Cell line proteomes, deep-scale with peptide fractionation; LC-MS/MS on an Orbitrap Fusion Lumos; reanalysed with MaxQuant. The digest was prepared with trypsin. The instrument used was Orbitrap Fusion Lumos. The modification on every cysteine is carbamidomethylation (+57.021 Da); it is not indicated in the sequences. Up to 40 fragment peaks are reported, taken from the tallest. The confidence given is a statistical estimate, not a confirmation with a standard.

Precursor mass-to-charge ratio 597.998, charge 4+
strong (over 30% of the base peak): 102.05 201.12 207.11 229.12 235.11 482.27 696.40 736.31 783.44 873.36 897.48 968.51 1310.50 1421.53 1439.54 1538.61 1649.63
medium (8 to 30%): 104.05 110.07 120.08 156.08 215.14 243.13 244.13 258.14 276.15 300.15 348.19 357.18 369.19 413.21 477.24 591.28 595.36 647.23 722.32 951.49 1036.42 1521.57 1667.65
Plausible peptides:
1) SFLENMEVECNYHCYHEK, 99%
Mods: only the fixed ones
Chemical formula: C102H145N27O34S3
Calculated monoisotopic mass: 2387.9609 Da
Intensity explained: 73%
Measured neutral mass: 2387.963 Da
Residues whose order the peaks leave open: S1-F2, N5-M6, C10-N11, C14-Y15, E17-K18
Assignments:
m/z 102.05: imm(E)
m/z 104.05: imm(M)
m/z 110.07: imm(H)
m/z 120.08: imm(F)
m/z 201.12: internal EV-CO
m/z 207.11: y3²⁺
m/z 215.14: internal LE-CO
m/z 229.12: internal EV
m/z 235.11: b2
m/z 243.13: internal LE
m/z 258.14: y2-H2O
m/z 276.15: y2
m/z 348.19: b3
m/z 357.18: internal LEN
m/z 413.21: y3
m/z 477.24: b4
m/z 722.32: b6
m/z 736.31: y5
m/z 873.36: y6
m/z 1036.42: y7
m/z 1310.50: y9
m/z 1421.53: y10-H2O
m/z 1439.54: y10
m/z 1521.57: y11-NH3
m/z 1538.61: y11
m/z 1649.63: y12-H2O
m/z 1667.65: y12